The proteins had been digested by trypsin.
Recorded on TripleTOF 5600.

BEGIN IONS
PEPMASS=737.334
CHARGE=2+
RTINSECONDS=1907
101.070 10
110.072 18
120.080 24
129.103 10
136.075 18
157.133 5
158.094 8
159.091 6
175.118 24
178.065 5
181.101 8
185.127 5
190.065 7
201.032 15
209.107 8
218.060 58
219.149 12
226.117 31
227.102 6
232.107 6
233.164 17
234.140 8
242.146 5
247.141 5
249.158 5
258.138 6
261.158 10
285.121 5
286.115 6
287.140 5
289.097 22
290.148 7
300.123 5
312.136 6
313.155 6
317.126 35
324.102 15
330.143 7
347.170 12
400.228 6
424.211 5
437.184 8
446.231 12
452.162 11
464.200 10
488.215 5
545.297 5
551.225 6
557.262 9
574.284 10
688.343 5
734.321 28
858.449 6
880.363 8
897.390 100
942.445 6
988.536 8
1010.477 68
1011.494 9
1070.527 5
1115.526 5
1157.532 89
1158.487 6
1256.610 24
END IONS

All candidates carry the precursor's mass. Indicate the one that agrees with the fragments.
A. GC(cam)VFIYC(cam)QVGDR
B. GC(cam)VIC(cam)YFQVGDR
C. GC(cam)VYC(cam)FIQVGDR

Answer: A
Matched b and y ions per candidate: 13 for A, 9 for B and 9 for C.

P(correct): 99%
Fragment assignments: 101.070: imm(Q) | 120.080: imm(F) | 136.075: imm(Y) | 158.094: y(1)-NH3 | 175.118: y(1) | 190.065: a(2) | 218.060: b(2) | 233.164: int FI-CO | 261.158: int FI | 289.097: int C(cam)Q | 290.148: y(2) | 317.126: b(3) | 324.102: int YC(cam) | 330.143: y(3)-NH3 | 347.170: y(3) | 437.184: int IYC(cam) | 446.231: y(4) | 452.162: int YC(cam)Q | 464.200: b(4) | 551.225: int YC(cam)QV | 557.262: y(5)-NH3 | 574.284: y(5) | 734.321: y(6) | 880.363: y(7)-NH3 | 897.390: y(7) | 1010.477: y(8) | 1157.532: y(9) | 1256.610: y(10)